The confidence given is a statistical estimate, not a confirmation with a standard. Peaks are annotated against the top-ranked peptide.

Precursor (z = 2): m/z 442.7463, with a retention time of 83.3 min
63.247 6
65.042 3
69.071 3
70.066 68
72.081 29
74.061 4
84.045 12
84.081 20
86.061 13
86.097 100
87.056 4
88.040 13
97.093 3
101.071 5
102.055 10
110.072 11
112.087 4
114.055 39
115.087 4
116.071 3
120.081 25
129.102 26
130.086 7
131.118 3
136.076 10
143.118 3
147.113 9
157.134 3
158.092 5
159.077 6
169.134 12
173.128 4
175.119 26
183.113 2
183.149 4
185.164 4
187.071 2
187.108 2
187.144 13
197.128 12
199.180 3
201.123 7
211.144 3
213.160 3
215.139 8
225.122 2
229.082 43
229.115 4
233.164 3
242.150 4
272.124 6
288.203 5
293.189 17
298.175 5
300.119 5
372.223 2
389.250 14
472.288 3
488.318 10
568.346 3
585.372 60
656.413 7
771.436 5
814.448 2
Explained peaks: [(175.119, "y1 +R"), (288.203, "y2 +L"), (389.250, "y3 +T"), (488.318, "y4 +V"), (585.372, "y5 +P"), (293.189, "y5^2"), (656.413, "y6 +A"), (771.436, "y7 +D"), (114.055, "b1 +(+42.01)-A"), (229.082, "b2 +D"), (300.119, "b3 +A"), (158.092, "y1-NH3"), (372.223, "y3-NH3"), (568.346, "y5-NH3"), (86.061, "a1"), (272.124, "a3"), (159.077, "internal DA-CO"), (169.134, "internal PV-CO"), (173.128, "internal VT-CO"), (183.113, "internal VT-H2O"), (187.071, "internal DA"), (187.144, "internal TL-CO"), (197.128, "internal PV"), (201.123, "internal VT"), (215.139, "internal TL"), (298.175, "internal PVT"), (70.066, "imm. P"), (72.081, "imm. V"), (74.061, "imm. T"), (86.097, "imm. L/I"), (88.040, "imm. D"), (112.087, "imm. R-NH3")]
Hits:
- (+42.01)-ADAPVTLR, confident, 99%
Precursor error: +1.9 ppm | Bond coverage: 7 of 7 | Precursor neutral mass: 883.478 Da | Stretches of unproven order: none

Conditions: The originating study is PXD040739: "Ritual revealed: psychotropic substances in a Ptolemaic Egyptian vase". The sample: material: archaeological vase residue (pulverized pottery); extract: SDS digest with trypsin (S-Trap). The enzyme used for digestion was trypsin. Mass spectrometer: Q Exactive Plus. Fragmentation method: HCD.